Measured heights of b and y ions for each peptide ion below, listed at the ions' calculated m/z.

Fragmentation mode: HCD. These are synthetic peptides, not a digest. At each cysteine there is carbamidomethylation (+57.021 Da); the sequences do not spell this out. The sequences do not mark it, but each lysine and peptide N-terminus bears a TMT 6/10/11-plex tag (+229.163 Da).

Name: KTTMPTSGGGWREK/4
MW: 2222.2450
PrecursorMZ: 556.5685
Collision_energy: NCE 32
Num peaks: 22
294.218 10 b1^2+
344.742 10 b2^2+
376.276 17 y1
395.265 37 b3^2+
435.237 10 y10^3+
460.786 53 b4^2+
505.318 17 y2
553.301 10 y8^2+
559.836 10 b6^2+
573.652 10 b12^3+
603.352 7 b7^2+
603.825 10 y9^2+
616.666 3 b13^3+
631.863 7 b8^2+
652.351 100 y10^2+
660.373 13 b9^2+
688.884 40 b10^2+
717.872 27 y11^2+
768.396 13 y12^2+
781.924 3 b11^2+
818.919 13 y13^2+
920.564 3 b4

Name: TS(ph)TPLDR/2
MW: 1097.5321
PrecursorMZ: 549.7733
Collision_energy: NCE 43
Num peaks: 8
175.119 100 y1
290.146 4 y2
331.218 14 b1
403.230 1 y3
498.216 1 b2
500.283 20 y4
599.264 2 b3
601.330 7 y5

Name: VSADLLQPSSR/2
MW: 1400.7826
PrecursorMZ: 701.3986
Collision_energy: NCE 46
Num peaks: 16
175.119 28 y1
262.151 7 y2
329.239 20 b1
349.183 2 y3
416.271 12 b2
446.236 23 y4
487.308 7 b3
574.294 3 y5
602.335 100 b4
715.419 34 b5
800.462 22 y7
828.503 8 b6
915.489 2 y8
956.561 2 b7
986.527 1 y9
1073.559 5 y10

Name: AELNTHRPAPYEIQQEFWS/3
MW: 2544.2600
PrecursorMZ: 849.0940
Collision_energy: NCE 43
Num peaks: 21
292.129 7 y2
301.207 10 b1
430.250 21 b2
448.245 2 b6^2+
526.296 11 b7^2+
543.334 7 b3
574.822 2 b8^2+
610.341 26 b9^2+
657.377 10 b4
658.867 3 b10^2+
740.399 26 b11^2+
758.425 9 b5
804.920 100 b12^2+
861.462 14 b13^2+
895.484 7 b6
925.492 13 b14^2+
989.521 6 b15^2+
1051.585 3 b7
1054.042 2 b16^2+
1219.674 2 b9
1608.833 2 b12

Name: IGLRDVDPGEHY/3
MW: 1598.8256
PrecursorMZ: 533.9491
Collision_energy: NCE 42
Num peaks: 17
182.081 2 y1
319.140 12 y2
335.234 3 b4^2+
343.254 5 b1
392.748 22 b5^2+
400.276 6 b2
442.282 3 b6^2+
499.795 100 b7^2+
505.204 1 y4
513.360 7 b3
548.322 2 b8^2+
576.832 11 b9^2+
602.257 6 y5
641.354 7 b10^2+
784.488 1 b5
998.583 8 b7
1152.657 2 b9

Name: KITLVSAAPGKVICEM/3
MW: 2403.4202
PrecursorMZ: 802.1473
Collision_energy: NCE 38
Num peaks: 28
150.058 3 y1
279.101 1 y2
294.218 8 b1^2+
350.760 12 b2^2+
401.284 68 b3^2+
439.132 8 y3
457.826 70 b4^2+
507.360 64 b5^2+
550.876 100 b6^2+
581.812 9 y8^2+
586.394 46 b7^2+
587.428 14 b1
621.913 32 b8^2+
700.512 7 b2
801.560 10 b3
877.579 5 b11^2+
914.644 11 b4
927.113 3 b12^2+
1008.542 3 y6
1013.712 6 b5
1065.563 8 y7
1100.744 7 b6
1162.616 40 y8
1171.781 7 b7
1233.653 7 y9
1242.819 9 b8
1304.690 4 y10
1391.722 4 y11

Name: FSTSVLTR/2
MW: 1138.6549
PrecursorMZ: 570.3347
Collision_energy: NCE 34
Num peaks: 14
175.119 100 y1
276.167 9 y2
377.239 34 b1
389.251 5 y3
464.271 10 b2
488.319 4 y4
565.318 11 b3
575.351 7 y5
652.350 43 b4
676.399 8 y6
751.419 66 b5
763.431 36 y7
864.503 42 b6
965.551 21 b7

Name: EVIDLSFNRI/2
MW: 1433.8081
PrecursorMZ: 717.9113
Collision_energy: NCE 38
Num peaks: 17
288.203 4 y2
359.213 52 b1
402.246 4 y3
458.281 33 b2
549.314 4 y4
571.365 19 b3
636.346 33 y5
652.364 17 b9^2+
686.392 100 b4
749.430 67 y6
799.476 17 b5
864.457 15 y7
886.508 23 b6
977.541 10 y8
1033.577 2 b7
1076.610 12 y9
1147.620 4 b8

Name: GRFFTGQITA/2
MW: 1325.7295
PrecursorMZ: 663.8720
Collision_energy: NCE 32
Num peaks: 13
191.103 41 y2
304.187 4 y3
419.742 4 b5^2+
443.293 3 b2
448.253 8 b6^2+
512.282 100 b7^2+
568.824 76 b8^2+
590.361 1 b3
619.348 70 b9^2+
737.430 2 b4
895.499 3 b6
1023.557 20 b7
1136.641 7 b8

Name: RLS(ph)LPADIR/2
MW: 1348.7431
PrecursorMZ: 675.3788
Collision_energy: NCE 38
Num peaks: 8
175.119 12 y1
288.203 100 y2
386.271 7 b1
499.355 2 b2
531.781 1 b7^2+
571.320 4 y5
684.404 3 y6
1062.555 2 b7

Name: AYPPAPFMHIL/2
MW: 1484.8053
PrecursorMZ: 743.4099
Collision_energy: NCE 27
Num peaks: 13
245.186 2 y2
301.207 4 b1
382.245 17 y3
464.271 16 b2
513.285 3 y4
561.323 2 b3
621.321 100 b9^2+
677.863 70 b10^2+
757.407 8 y6
973.534 9 b7
1022.549 6 y9
1104.575 25 b8
1185.613 1 y10

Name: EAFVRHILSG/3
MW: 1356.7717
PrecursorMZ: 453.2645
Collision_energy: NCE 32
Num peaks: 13
163.071 17 y2
276.155 1 y3
359.213 2 b1
416.748 30 b5^2+
430.250 3 b2
485.277 100 b6^2+
541.819 68 b7^2+
577.318 4 b3
598.361 18 b8^2+
676.387 3 b4
682.399 1 y6
832.488 7 b5
969.547 4 b6

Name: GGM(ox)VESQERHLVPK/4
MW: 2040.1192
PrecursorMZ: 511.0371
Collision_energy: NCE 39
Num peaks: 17
237.168 23 y2^2+
344.213 13 b2
376.276 28 y1
452.889 6 b10^3+
473.328 100 y2
491.249 20 b3
554.345 2 y7^2+
572.397 5 y3
590.317 9 b4
610.301 29 b9^2+
618.375 3 y8^2+
661.891 16 y9^2+
678.830 36 b10^2+
719.360 2 b5
726.412 4 y10^2+
735.372 6 b11^2+
784.906 1 b12^2+

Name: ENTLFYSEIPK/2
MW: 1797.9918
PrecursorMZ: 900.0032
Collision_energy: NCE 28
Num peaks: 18
359.213 10 b1
376.276 4 y1
473.256 6 b2
473.328 100 y2
574.303 9 b3
586.413 13 y3
687.387 16 b4
715.455 4 y4
802.487 10 y5
834.456 16 b5
965.551 9 y6
997.519 7 b6
1084.551 3 b7
1112.619 7 y7
1213.594 11 b8
1225.703 2 y8
1326.678 18 b9
1440.794 1 y10